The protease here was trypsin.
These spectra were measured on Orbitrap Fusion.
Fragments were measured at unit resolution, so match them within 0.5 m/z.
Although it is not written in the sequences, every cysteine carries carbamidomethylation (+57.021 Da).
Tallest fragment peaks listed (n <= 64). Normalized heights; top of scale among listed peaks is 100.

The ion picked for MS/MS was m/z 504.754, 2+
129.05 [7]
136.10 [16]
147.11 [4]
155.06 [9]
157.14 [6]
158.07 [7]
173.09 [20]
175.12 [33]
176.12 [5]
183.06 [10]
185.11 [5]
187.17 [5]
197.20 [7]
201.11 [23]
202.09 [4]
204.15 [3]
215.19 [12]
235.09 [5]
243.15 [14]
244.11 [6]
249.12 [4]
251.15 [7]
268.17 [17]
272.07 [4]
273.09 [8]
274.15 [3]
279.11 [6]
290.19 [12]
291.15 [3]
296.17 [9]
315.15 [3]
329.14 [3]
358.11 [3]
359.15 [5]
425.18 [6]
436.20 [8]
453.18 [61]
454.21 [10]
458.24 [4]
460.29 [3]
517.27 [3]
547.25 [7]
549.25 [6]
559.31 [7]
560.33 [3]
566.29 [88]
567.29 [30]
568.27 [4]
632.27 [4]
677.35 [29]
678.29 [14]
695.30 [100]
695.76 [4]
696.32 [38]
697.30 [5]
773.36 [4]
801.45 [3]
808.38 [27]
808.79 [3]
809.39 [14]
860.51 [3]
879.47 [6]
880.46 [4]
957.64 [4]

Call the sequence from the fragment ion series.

The neutral mass calculated from the precursor m/z 504.754 and charge 2+ is 1007.493 Da.

y series, C-terminal residue first, counted from water plus a proton (19.018):
y1 175.12: +156.10 = R
y2 290.19: +115.07 = D
y3 453.18: +162.99 = Y
y4 566.29: +113.11 = L/I
y5 695.30: +129.01 = E
y6 808.38: +113.08 = L/I
y7 879.47: +71.09 = A
Step from the final y ion to the whole peptide (MH+): 129.03 = E

For the matched peptide, EAIELYDR, the calculated mass is 1007.492 Da. The ladders do not distinguish L from I.

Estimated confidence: 0.99
Fragment matches: 175.12 y1; 290.19 y2; 453.18 y3; 566.29 y4; 695.30 y5; 808.38 y6; 879.47 y7; 201.11 b2; 157.14 y1-H2O; 158.07 y1-NH3; 272.07 y2-H2O; 273.09 y2-NH3; 436.20 y3-NH3; 549.25 y4-NH3; 677.35 y5-H2O; 183.06 b2-H2O; 296.17 b3-H2O; 425.18 b4-H2O; 173.09 a2; 136.10 imm Y; 454.21 y3 iso1; 567.29 y4 iso1; 880.46 y7 iso1